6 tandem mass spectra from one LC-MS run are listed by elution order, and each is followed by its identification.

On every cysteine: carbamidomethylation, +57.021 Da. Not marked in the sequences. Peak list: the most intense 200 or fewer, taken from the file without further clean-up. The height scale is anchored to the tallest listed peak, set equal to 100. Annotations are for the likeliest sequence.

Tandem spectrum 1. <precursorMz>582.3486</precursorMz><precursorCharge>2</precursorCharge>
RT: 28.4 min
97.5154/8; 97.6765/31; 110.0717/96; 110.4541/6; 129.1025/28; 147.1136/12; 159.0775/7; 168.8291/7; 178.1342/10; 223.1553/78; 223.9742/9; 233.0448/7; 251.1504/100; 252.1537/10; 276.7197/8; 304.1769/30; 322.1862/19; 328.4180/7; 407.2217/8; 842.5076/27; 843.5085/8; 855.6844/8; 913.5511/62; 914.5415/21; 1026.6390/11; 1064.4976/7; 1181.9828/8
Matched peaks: 147.1136 [y1 +K], 842.5076 [y8], 913.5511 [y9 +A], 1026.6390 [y10 +L], 251.1504 [b2 +HL], 322.1862 [b3 +A], 129.1025 [y1-H2O], 304.1769 [b3-H2O], 223.1553 [a2], 110.0717 [imm(H)], 252.1537 [b2 M+1], 843.5085 [y8 M+1]
Ranking: {"HLAPTLAQGKK": 0.90}

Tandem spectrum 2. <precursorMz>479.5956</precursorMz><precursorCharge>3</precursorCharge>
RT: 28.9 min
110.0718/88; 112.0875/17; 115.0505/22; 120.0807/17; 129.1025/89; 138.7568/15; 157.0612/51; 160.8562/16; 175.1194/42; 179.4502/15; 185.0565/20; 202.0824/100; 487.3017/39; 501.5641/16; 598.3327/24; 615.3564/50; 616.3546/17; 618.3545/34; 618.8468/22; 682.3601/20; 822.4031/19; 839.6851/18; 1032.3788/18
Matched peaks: 175.1194 [y1 +R], 487.3017 [y4 +AQI], 615.3564 [y5 +Q], 618.3545 [y10++], 202.0824 [b2 +SN], 598.3327 [y5-NH3], 185.0565 [b2-NH3], 110.0718 [imm(H)], 112.0875 [imm(R-NH3)], 616.3546 [y5 M+1]
Ranking: {"SNVERVHQAQIR": 0.90}

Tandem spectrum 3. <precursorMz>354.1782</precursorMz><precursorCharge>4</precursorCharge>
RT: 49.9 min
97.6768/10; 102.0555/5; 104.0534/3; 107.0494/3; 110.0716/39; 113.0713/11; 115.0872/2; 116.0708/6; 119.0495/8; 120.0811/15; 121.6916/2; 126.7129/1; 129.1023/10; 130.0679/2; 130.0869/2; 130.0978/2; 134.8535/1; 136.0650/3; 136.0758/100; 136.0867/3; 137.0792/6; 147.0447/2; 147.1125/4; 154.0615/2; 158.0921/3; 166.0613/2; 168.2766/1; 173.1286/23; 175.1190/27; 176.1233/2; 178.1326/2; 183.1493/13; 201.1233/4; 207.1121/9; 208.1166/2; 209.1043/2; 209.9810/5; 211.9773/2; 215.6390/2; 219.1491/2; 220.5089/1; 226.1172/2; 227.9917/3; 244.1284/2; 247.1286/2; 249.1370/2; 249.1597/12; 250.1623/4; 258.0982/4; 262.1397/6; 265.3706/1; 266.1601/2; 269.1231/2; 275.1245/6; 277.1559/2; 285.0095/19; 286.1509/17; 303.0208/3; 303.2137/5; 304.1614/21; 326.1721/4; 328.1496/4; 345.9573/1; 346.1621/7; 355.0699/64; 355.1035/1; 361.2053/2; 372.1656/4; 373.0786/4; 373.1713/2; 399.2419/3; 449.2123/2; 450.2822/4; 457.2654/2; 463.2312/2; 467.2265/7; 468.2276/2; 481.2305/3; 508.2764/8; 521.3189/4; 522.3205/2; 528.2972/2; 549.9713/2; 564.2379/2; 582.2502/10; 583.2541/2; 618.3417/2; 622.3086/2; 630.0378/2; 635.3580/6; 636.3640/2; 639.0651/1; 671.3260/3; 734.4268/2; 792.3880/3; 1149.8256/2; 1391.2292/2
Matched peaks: 175.1190 [y1 +R], 304.1614 [y2 +E], 467.2265 [y3 +Y], 582.2502 [y4 +D], 792.3880 [y6 +PI], 277.1559 [b2 +LY], 622.3086 [b5 +AHH], 158.0921 [y1-NH3], 286.1509 [y2-H2O], 449.2123 [y3-H2O], 564.2379 [y4-H2O], 249.1597 [a2], 209.1043 [AH internal], 247.1286 [HH-CO internal], 275.1245 [HH internal], 326.1721 [PID internal], 346.1621 [AHH internal], 372.1656 [YAH internal], 463.2312 [HPID internal], 102.0555 [imm(E)], 110.0716 [imm(H)], 136.0758 [imm(Y)], 137.0792 [imm(Y) M+1], 176.1233 [y1 M+1], 250.1623 [a2 M+1], 468.2276 [y3 M+1], 583.2541 [y4 M+1]
Ranking: {"LYAHHPIDYER": 0.99}

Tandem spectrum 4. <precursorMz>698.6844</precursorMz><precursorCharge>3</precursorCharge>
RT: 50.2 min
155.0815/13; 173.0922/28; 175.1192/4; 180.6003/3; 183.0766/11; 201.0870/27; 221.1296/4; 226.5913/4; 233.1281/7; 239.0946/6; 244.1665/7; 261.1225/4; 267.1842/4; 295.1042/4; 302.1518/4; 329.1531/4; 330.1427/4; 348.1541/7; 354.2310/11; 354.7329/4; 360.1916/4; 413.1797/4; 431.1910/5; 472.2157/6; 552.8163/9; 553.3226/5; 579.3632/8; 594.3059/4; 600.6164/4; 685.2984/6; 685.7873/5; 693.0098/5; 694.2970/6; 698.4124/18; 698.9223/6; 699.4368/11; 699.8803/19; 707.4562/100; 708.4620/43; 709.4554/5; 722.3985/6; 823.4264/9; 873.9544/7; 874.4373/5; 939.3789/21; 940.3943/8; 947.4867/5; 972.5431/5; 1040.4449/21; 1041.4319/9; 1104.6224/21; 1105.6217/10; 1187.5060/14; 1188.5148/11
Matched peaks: 244.1665 [y2 +PK], 707.4562 [y6], 354.2310 [y6++], 823.4264 [y15++], 873.9544 [y16++ +T], 947.4867 [y17++ +F], 201.0870 [b2 +EA], 348.1541 [b3 +F], 694.2970 [b13++], 183.0766 [b2-H2O], 330.1427 [b3-H2O], 431.1910 [b4-H2O], 685.2984 [b13-H2O++], 685.7873 [b13-NH3++], 173.0922 [a2], 693.0098 [parent-NH3+++], 472.2157 [DAER internal], 354.7329 [y6++ M+1], 708.4620 [y6 M+1]
Ranking: {"EAFTGSHADAERDPRPIPK": 0.90}

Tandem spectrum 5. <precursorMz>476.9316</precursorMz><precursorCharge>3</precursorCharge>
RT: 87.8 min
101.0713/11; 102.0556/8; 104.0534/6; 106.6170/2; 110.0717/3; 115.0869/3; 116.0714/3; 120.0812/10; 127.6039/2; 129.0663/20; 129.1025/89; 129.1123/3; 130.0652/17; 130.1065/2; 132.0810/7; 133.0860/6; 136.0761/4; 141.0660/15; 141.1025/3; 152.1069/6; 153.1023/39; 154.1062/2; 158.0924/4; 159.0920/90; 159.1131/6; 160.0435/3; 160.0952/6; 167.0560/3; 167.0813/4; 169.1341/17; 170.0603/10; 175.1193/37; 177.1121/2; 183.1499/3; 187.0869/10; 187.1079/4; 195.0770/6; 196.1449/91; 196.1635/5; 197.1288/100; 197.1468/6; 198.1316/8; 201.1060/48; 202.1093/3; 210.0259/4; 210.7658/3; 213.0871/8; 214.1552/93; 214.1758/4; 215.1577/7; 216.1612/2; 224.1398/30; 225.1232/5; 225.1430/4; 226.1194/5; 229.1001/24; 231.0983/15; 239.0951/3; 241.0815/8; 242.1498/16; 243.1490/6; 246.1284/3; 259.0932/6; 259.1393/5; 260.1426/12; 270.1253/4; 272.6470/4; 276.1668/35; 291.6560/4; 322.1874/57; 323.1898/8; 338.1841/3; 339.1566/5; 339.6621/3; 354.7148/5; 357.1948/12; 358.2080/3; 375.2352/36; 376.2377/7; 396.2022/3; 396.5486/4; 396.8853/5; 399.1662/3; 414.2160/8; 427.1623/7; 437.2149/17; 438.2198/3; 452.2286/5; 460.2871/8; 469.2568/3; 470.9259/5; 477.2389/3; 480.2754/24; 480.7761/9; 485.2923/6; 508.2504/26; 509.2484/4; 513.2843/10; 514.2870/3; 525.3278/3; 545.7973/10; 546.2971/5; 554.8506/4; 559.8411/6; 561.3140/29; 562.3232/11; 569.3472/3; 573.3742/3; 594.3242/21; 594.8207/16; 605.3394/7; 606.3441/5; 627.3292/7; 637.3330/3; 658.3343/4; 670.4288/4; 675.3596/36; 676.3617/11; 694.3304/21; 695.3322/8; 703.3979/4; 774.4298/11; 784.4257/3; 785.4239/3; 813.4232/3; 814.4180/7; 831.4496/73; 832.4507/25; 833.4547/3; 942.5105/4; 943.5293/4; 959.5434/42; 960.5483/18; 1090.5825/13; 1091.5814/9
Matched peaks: 175.1193 [y1 +R], 276.1668 [y2 +T], 375.2352 [y3 +V], 561.3140 [y4 +W], 675.3596 [y5 +N], 338.1841 [y5++], 774.4298 [y6 +V], 831.4496 [y7 +G], 959.5434 [y8 +K], 480.2754 [y8++], 1090.5825 [y9 +M], 545.7973 [y9++], 594.3242 [y10++ +P], 396.5486 [y10+++], 242.1498 [b2 +QL], 158.0924 [y1-NH3], 259.1393 [y2-NH3], 358.2080 [y3-NH3], 272.6470 [y4-NH3++], 658.3343 [y5-NH3], 814.4180 [y7-NH3], 942.5105 [y8-NH3], 224.1398 [b2-H2O], 225.1232 [b2-NH3], 452.2286 [b4-H2O], 101.0713 [a1], 214.1552 [a2], 470.9259 [parent-H2O+++], 201.1060 [PM-CO internal], 229.1001 [PM internal], 260.1426 [MK internal], 357.1948 [PMK internal], 414.2160 [PMKG internal], 513.2843 [PMKGV internal], 627.3292 [PMKGVN internal], 104.0534 [imm(M)], 129.1123 [imm(R)], 159.0920 [imm(W)], 160.0952 [imm(W) M+1], 202.1093 [PM-CO internal M+1], 215.1577 [a2 M+1], 216.1612 [a2 M+2], 225.1430 [b2-H2O M+1], 376.2377 [y3 M+1], 396.8853 [y10+++ M+1], 480.7761 [y8++ M+1], 514.2870 [PMKGV internal M+1], 546.2971 [y9++ M+1], 594.8207 [y10++ M+1], 676.3617 [y5 M+1], 832.4507 [y7 M+1], 833.4547 [y7 M+2], 960.5483 [y8 M+1], 1091.5814 [y9 M+1]
Ranking: {"QLPMKGVNWVTR": 0.99}

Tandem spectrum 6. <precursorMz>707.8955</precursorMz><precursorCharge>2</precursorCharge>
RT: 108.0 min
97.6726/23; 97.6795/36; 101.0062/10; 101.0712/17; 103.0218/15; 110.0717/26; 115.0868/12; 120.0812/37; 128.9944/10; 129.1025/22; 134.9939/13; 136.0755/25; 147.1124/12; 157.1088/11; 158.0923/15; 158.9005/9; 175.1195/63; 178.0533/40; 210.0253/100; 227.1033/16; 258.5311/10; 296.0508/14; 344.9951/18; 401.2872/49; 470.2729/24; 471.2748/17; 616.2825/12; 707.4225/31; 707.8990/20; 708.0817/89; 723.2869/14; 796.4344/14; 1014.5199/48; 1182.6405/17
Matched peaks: 175.1195 [y1 +R], 401.2872 [y3 +LI], 616.2825 [b5], 1014.5199 [b9], 157.1088 [y1-H2O], 158.0923 [y1-NH3], 707.8990 [parent++], 101.0712 [imm(Q)]
Ranking: {"RMAQELGLDLIR": 0.90}

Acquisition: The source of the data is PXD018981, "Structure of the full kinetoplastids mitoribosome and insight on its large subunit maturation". The study's record names Leishmania tarentolae and Trypanosoma cruzi cruzi. Cleavage enzyme: trypsin. Tandem mass spectra were obtained on Q Exactive by means of HCD fragmentation.